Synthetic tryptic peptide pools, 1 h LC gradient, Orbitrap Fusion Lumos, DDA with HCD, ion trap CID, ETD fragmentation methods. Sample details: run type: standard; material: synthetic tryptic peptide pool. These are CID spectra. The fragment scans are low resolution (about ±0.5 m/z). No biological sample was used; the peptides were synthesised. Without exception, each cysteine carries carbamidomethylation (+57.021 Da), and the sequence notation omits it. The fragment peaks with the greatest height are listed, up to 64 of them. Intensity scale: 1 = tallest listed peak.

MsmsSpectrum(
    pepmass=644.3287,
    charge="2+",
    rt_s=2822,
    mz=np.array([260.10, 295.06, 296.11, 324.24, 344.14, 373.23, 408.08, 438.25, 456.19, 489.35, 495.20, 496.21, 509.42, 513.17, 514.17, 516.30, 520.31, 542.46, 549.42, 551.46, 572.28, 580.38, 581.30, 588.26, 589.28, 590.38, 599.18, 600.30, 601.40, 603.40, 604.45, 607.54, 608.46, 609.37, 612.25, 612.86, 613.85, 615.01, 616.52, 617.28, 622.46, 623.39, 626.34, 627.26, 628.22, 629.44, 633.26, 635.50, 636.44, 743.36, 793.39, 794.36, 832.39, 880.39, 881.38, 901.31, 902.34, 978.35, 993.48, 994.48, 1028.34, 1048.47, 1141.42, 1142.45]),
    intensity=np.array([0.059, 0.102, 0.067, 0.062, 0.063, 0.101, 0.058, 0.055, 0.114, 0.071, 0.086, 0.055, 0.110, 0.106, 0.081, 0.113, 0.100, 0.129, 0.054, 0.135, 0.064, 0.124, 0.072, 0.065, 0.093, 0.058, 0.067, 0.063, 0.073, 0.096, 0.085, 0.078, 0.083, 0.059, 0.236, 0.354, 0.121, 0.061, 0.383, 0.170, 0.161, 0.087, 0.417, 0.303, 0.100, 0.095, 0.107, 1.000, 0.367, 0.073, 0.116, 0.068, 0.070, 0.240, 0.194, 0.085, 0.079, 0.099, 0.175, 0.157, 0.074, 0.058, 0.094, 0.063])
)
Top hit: M[+15.9949]M[+15.9949]LSCLFLLK, probability 99%
Formula: C57H98N12O15S3 | Mass error: -0.6 ppm | Bond coverage: 8 of 9
Ion assignments:
ion	m/z
y2	260.10
b2	295.06
y3	373.23
b3	408.08
b4	495.20
y4	520.31
y5	633.26
precursor-H2O++	635.50
y6	793.39
y6 isotope	794.36
y7	880.39
y8	993.48
b8	1028.34
b9	1141.42
b9 isotope	1142.45